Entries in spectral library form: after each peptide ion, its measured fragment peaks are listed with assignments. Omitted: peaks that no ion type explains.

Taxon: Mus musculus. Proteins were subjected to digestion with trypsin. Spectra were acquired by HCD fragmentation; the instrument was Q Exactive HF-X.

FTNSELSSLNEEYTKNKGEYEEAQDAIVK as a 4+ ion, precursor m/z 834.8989
231.114 = 36 "b2-H2O"
246.182 = 58 "y2"
249.123 = 88 "b2"
313.114 = 26 "internal-NSE-H2O"
330.165 = 19 "internal-SEL"
331.125 = 55 "internal-NSE"
345.156 = 30 "b3-H2O"
363.166 = 19 "b3"
430.303 = 52 "y4"
432.182 = 28 "b4-H2O"
450.192 = 21 "b4"
744.431 = 45 "y7"
882.430 = 98 "y23+++"
920.124 = 77 "y24+++"
993.499 = 75 "y17++"
1002.506 = 53 "y9"
1165.564 = 64 "y10"
1179.568 = 72 "y20++"
1236.104 = 33 "y21++"
1279.619 = 54 "y22++"
1323.134 = 100 "y23++"
1351.637 = 71 "y12"
1593.770 = 14 "y14"
Confidence: 99%

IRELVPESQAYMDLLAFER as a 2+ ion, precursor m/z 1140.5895
158.093 = 4 "y1-NH3"
175.119 = 57 "y1"
253.166 = 15 "b2-NH3"
270.193 = 10 "b2"
287.137 = 5 "y2-NH3"
304.164 = 4 "y2"
382.209 = 18 "b3-NH3"
399.237 = 9 "b3"
434.204 = 8 "y3-NH3"
451.236 = 4 "y3"
495.291 = 21 "b4-NH3"
505.245 = 6 "y4-NH3"
512.322 = 7 "b4"
522.274 = 7 "y4"
583.391 = 8 "a5"
594.359 = 9 "b5-NH3"
611.388 = 38 "b5"
635.351 = 4 "y5"
748.435 = 100 "y6"
766.880 = 4 "b13++"
835.390 = 8 "y14++"
837.485 = 26 "b7"
863.459 = 4 "y7"
915.473 = 4 "b16++"
994.499 = 4 "y8"
1052.568 = 5 "b9"
1053.551 = 4 "b18++"
1132.080 = 28 "p-NH3++"
1228.600 = 6 "y10"
1400.710 = 10 "b12-NH3"
1443.691 = 20 "y12"
1532.746 = 73 "b13"
1645.848 = 5 "b14"
1669.788 = 55 "y14"
1758.922 = 5 "b15"
1768.874 = 6 "y15"
1829.913 = 7 "b16"
1881.932 = 5 "y16"
2010.988 = 8 "y17"
2106.084 = 15 "b18"
Confidence: 99%

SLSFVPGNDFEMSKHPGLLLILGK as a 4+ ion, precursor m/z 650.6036
183.113 = 5 "b2-H2O"
186.124 = 7 "y2-H2O"
187.107 = 3 "y2-NH3"
197.128 = 3 "internal-VP"
201.124 = 62 "b2"
204.134 = 33 "y2"
207.113 = 97 "internal-SF-CO"
235.108 = 100 "internal-SF"
270.146 = 20 "b3-H2O"
288.155 = 17 "b3"
317.218 = 29 "y3"
334.179 = 11 "internal-SFV"
381.249 = 7 "internal-PGLL"
384.151 = 37 "internal-PGND"
417.213 = 16 "b4-H2O"
430.303 = 13 "y4"
462.318 = 18 "y9++"
494.334 = 11 "internal-PGLLL"
516.280 = 8 "b5-H2O"
530.848 = 7 "y10++"
689.375 = 85 "y19+++"
768.457 = 10 "y14++"
923.630 = 70 "y9"
985.036 = 18 "y18++"
985.532 = 25 "y18++ isotope"
1033.559 = 70 "y19++"
1060.692 = 13 "y10"
1188.787 = 2 "y11"
1275.818 = 5 "y12"
Confidence: 99%

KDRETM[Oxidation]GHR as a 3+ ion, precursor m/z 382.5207
84.045 = 4 "immonium E-H2O"
84.082 = 100 "immonium K-NH3"
110.072 = 68 "immonium H"
175.119 = 31 "y1"
369.200 = 22 "y3"
376.846 = 13 "p-NH3+++"
419.719 = 6 "y7-CH4SO++"
451.711 = 6 "y7++"
477.230 = 32 "y8-CH4SO++"
509.231 = 17 "y8++"
Confidence: 99%